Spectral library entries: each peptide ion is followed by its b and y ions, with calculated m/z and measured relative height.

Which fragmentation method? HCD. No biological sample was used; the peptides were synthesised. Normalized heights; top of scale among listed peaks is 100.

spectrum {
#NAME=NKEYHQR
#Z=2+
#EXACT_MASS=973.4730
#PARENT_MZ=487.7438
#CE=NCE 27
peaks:
175.1190, 14 <y1+> | 243.1452, 18 <b2+> | 268.1292, 6 <b4++> |
303.1775, 10 <y2+> | 372.1878, 19 <b3+> | 430.7223, 34 <y6++> |
440.2365, 17 <y3+> | 535.2511, 4 <b4+> | 603.2997, 62 <y4+> |
672.3100, 6 <b5+> | 732.3423, 100 <y5+> | 800.3686, 3 <b6+>
}

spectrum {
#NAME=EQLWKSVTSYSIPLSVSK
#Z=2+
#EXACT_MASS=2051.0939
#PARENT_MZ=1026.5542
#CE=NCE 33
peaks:
147.1128, 5 <y1+> | 234.1448, 21 <y2+> | 258.1085, 36 <b2+> |
333.2133, 8 <y3+> | 371.1925, 34 <b3+> | 420.2453, 20 <y4+> |
497.2844, 1 <y9++> | 533.3293, 4 <y5+> | 557.2719, 9 <b4+> |
630.3821, 100 <y6+> | 685.3668, 2 <b5+> | 743.4662, 5 <y7+> |
748.4219, 4 <y14++> | 772.3988, 8 <b6+> | 830.4982, 7 <y8+> |
841.4616, 3 <y15++> | 871.4672, 3 <b7+> | 972.5149, 3 <b8+> |
993.5615, 4 <y9+> | 1080.5935, 8 <y10+> | 1181.6412, 13 <y11+> |
1222.6102, 2 <b10+> | 1280.7096, 5 <y12+> | 1309.6423, 2 <b11+> |
1367.7417, 19 <y13+> | 1422.7263, 4 <b12+> | 1495.8367, 8 <y14+> |
1681.9159, 3 <y15+> | 1795.0000, 1 <y16+>
}

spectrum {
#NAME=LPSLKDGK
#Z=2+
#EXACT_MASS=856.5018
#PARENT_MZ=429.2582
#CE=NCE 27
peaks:
147.1128, 2 <y1+> | 204.1343, 16 <y2+> | 211.1441, 6 <b2+> |
298.1761, 2 <b3+> | 319.1612, 4 <y3+> | 324.1898, 5 <y6++> |
372.7162, 100 <y7++> | 411.2602, 2 <b4+> | 447.2562, 3 <y4+> |
560.3402, 4 <y5+> | 647.3723, 25 <y6+> | 654.3821, 6 <b6+> |
744.4250, 22 <y7+>
}

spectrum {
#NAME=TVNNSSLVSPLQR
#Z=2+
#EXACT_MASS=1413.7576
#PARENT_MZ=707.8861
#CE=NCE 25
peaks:
175.1190, 6 <y1+> | 201.1234, 18 <b2+> | 303.1775, 3 <y2+> |
315.1663, 9 <b3+> | 429.2092, 6 <b4+> | 513.3143, 39 <y4+> |
516.2413, 12 <b5+> | 600.3464, 100 <y5+> | 603.2733, 3 <b6+> |
607.8280, 12 <y11++> | 699.4148, 53 <y6+> | 716.3574, 3 <b7+> |
812.4988, 27 <y7+> | 815.4258, 6 <b8+> | 899.5309, 47 <y8+> |
902.4578, 3 <b9+> | 986.5629, 30 <y9+> | 1100.6058, 17 <y10+> |
1214.6488, 27 <y11+>
}

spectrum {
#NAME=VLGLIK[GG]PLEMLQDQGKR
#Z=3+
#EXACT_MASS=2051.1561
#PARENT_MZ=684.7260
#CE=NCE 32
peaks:
175.1190, 12 <y1+> | 213.1598, 28 <b2+> | 270.1812, 30 <b3+> |
360.2354, 8 <y3+> | 383.2653, 12 <b4+> | 422.7354, 3 <y7++> |
552.7770, 3 <y9++> | 603.3209, 20 <y5+> | 657.8453, 56 <y11++> |
731.3795, 34 <y6+> | 738.4872, 4 <b6+> | 778.9143, 66 <y12++> |
835.4564, 22 <y13++> | 844.4636, 20 <y7+> | 891.9984, 5 <y14++> |
920.5091, 36 <y15++> | 975.5040, 20 <y8+> | 977.0511, 5 <y16++> |
1104.5466, 16 <y9+> | 1217.6307, 6 <y10+> | 1314.6835, 100 <y11+>
}

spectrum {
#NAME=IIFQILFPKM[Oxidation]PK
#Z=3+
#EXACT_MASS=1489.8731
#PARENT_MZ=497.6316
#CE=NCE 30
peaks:
227.1754, 36 <b2+> | 244.1656, 13 <y2+> | 308.6780, 5 <y5++> |
374.2438, 4 <b3+> | 382.2122, 12 <y6++> | 391.2010, 7 <y3+> |
438.7542, 6 <y7++> | 495.2963, 24 <y8++> | 502.3024, 24 <b4+> |
519.2960, 6 <y4+> | 559.3256, 18 <y9++> | 616.3487, 80 <y5+> |
624.3647, 2 <b10++> | 632.8597, 100 <y10++> | 689.4018, 27 <y11++> |
763.4171, 64 <y6+> | 876.5012, 56 <y7+> | 989.5853, 44 <y8+> |
1117.6438, 2 <y9+>
}

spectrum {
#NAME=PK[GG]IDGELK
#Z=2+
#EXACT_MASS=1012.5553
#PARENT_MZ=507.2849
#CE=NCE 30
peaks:
147.1128, 78 <y1+> | 260.1969, 83 <y2+> | 340.1979, 49 <b2+> |
377.6901, 10 <b6++> | 446.2609, 38 <y4+> | 453.2820, 37 <b3+> |
458.7585, 9 <y7++> | 561.2878, 35 <y5+> | 568.3090, 29 <b4+> |
625.3304, 10 <b5+> | 674.3719, 63 <y6+> | 754.3730, 100 <b6+> |
867.4570, 40 <b7+> | 916.5098, 25 <y7+>
}

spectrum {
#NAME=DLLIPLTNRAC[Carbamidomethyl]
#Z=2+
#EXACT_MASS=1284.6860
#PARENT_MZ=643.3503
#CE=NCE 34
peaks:
179.0485, 3 <y1+> | 229.1183, 90 <b2+> | 342.2024, 63 <b3+> |
416.2107, 15 <y7++> | 455.2864, 2 <b4+> | 472.7527, 1 <y8++> |
520.2296, 2 <y4+> | 621.2773, 8 <y5+> | 734.3614, 4 <y6+> |
831.4141, 100 <y7+> | 944.4982, 6 <y8+> | 1057.5823, 1 <y9+>
}

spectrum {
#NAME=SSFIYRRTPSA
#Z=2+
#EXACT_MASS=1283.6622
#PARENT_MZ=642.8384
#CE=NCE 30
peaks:
175.0713, 35 <b2+> | 274.1397, 100 <y3+> | 322.1397, 86 <b3+> |
375.1874, 28 <y4+> | 435.2238, 26 <b4+> | 455.7483, 68 <b7++> |
482.2722, 16 <y8++> | 506.2722, 74 <b8++> | 531.2885, 42 <y5+> |
554.7985, 11 <b9++> | 555.8063, 25 <y9++> | 598.3146, 67 <b10++> |
599.3224, 28 <y10++> | 754.3882, 21 <b6+>
}

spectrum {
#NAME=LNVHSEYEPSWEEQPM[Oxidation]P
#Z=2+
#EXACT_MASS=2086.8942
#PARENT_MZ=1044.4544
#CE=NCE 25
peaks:
263.1060, 4 <y2+> | 360.1588, 100 <y3+> | 464.2616, 2 <b4+> |
488.2173, 5 <y4+> | 551.2936, 2 <b5+> | 617.2599, 1 <y5+> |
680.3362, 5 <b6+> | 736.3281, 2 <b12++> | 746.3026, 2 <y6+> |
800.8494, 2 <b13++> | 843.3995, 7 <b7+> | 864.8787, 6 <b14++> |
913.4050, 6 <b15++> | 932.3818, 1 <y7+> | 972.4421, 36 <b8+> |
986.9227, 12 <b16++> | 1116.4667, 13 <y9+> | 1156.5270, 3 <b10+> |
1342.6062, 5 <b11+> | 1471.6488, 6 <b12+> | 1600.6914, 5 <b13+> |
1728.7500, 27 <b14+>
}

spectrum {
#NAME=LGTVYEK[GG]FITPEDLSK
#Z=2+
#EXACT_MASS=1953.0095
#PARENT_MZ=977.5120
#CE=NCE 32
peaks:
147.1128, 6 <y1+> | 171.1128, 4 <b2+> | 234.1448, 13 <y2+> |
272.1605, 21 <b3+> | 347.2289, 11 <y3+> | 371.2289, 5 <b4+> |
462.2558, 15 <y4+> | 534.2922, 2 <b5+> | 591.2985, 4 <y5+> |
646.3483, 3 <y10++> | 663.3348, 2 <b6+> | 688.3512, 100 <y6+> |
789.3989, 63 <y7+> | 792.4012, 5 <y12++> | 902.4829, 30 <y8+> |
905.4727, 9 <b7+> | 920.9700, 3 <y15++> | 1049.5514, 48 <y9+> |
1052.5411, 7 <b8+> | 1165.6252, 5 <b9+> | 1266.6729, 3 <b10+> |
1291.6892, 23 <y10+> | 1420.7318, 16 <y11+> | 1583.7952, 17 <y12+>
}

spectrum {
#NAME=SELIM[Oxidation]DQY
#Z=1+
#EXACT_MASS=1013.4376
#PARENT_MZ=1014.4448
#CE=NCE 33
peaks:
217.0819, 64 <b2+> | 310.1397, 9 <y2+> | 330.1660, 100 <b3+> |
425.1667, 5 <y3+> | 443.2500, 29 <b4+> | 572.2021, 18 <y4+> |
590.2854, 7 <b5+> | 685.2861, 5 <y5+> | 705.3124, 4 <b6+>
}

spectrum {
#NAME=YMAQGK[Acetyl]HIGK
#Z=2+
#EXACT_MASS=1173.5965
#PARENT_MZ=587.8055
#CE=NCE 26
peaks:
147.1128, 6 <y1+> | 204.1343, 22 <y2+> | 295.1111, 43 <b2+> |
317.2183, 10 <y3+> | 366.1482, 14 <b3+> | 405.2350, 4 <y7++> |
440.7536, 57 <y8++> | 454.2773, 13 <y4+> | 494.2068, 4 <b4+> |
506.2738, 32 <y9++> | 624.3828, 5 <y5+> | 681.4042, 45 <y6+> |
721.3338, 3 <b6+> | 809.4628, 22 <y7+> | 858.3927, 10 <b7+> |
880.4999, 100 <y8+> | 971.4767, 16 <b8+> | 1011.5404, 9 <y9+> |
1028.4982, 5 <b9+>
}

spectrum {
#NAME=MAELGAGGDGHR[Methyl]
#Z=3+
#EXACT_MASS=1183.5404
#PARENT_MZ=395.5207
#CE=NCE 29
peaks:
163.6004, 2 <y2++> | 189.1346, 22 <y1+> | 192.1111, 9 <y3++> |
203.0849, 37 <b2+> | 249.6246, 8 <y4++> | 278.1353, 14 <y5++> |
306.6461, 41 <y6++> | 326.1935, 7 <y2+> | 332.1275, 20 <b3+> |
342.1646, 26 <y7++> | 370.6754, 33 <y8++> | 383.2150, 50 <y3+> |
427.2174, 21 <y9++> | 498.2419, 15 <y4+> | 502.2330, 1 <b5+> |
527.2573, 1 <y11++> | 555.2634, 29 <y5+> | 612.2849, 100 <y6+> |
683.3220, 26 <y7+> | 740.3434, 89 <y8+> | 853.4275, 14 <y9+>
}